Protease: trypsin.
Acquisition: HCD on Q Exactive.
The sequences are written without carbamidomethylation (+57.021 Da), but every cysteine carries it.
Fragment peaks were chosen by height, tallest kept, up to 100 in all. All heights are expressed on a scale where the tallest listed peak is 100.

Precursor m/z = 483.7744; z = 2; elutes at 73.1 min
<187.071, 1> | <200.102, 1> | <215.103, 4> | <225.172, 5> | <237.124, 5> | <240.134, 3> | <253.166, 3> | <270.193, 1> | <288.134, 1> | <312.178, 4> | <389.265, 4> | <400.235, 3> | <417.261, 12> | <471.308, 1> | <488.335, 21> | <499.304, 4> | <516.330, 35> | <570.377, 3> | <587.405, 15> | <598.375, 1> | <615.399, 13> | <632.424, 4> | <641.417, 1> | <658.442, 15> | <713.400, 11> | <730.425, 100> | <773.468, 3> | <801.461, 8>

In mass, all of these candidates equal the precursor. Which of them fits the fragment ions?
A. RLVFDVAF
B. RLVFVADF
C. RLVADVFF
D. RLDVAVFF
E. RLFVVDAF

RLFVVDAF, choice E.

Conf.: 0.99
Peak labels:
237.124: y(2)
270.193: b(2)
417.261: b(3)
516.330: b(4)
615.399: b(5)
730.425: b(6)
801.461: b(7)
253.166: b(2)-17
400.235: b(3)-17
499.304: b(4)-17
598.375: b(5)-17
713.400: b(6)-17
389.265: a(3)
488.335: a(4)
587.405: a(5)
773.468: a(7)
187.071: internal-DA
215.103: internal-VD